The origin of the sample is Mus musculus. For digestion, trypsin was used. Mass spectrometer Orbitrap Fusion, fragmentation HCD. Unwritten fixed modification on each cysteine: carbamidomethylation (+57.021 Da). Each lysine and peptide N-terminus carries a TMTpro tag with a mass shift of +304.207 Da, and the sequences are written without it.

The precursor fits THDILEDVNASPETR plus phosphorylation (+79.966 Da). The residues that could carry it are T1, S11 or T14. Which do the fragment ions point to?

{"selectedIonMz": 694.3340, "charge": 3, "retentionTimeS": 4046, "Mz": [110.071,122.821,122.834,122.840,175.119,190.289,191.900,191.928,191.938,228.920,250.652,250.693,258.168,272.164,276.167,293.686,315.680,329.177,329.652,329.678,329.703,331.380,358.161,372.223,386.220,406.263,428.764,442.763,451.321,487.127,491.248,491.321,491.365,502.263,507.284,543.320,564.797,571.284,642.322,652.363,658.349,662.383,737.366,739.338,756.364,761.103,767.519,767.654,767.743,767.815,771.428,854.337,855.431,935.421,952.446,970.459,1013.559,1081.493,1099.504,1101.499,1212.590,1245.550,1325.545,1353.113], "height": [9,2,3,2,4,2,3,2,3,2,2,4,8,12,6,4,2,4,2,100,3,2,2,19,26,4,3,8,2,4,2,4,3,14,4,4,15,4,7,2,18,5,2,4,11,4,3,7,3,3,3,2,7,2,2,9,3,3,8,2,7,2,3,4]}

Take y2+ at 276.167 and y4+ at 502.263: this evidence fits S11 and not T14. Supporting ion data: b3++ at 329.678, b4++ at 386.220 and b3+ at 658.349. Fit: S11, not T1. THDILEDVNAS(ph)PETR, modified at S11.

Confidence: 99%
Explained peaks:
175.119,y1+ +R
276.167,y2+ +T
502.263,y4+ +PE
854.337,y7+ +NAS(ph)
406.263,b1+ +T
543.320,b2+ +H
272.164,b2++
658.349,b3+ +D
329.678,b3++
771.428,b4+ +I
386.220,b4++
442.763,b5++ +L
1013.559,b6+ +E
507.284,b6++
564.797,b7++ +D
571.284,y5-H3PO4+
642.322,y6-H3PO4+
756.364,y7-H3PO4+
855.431,y8-H3PO4+
970.459,y9-H3PO4+
1099.504,y10-H3PO4+
1212.590,y11-H3PO4+
358.161,int LED
110.071,imm H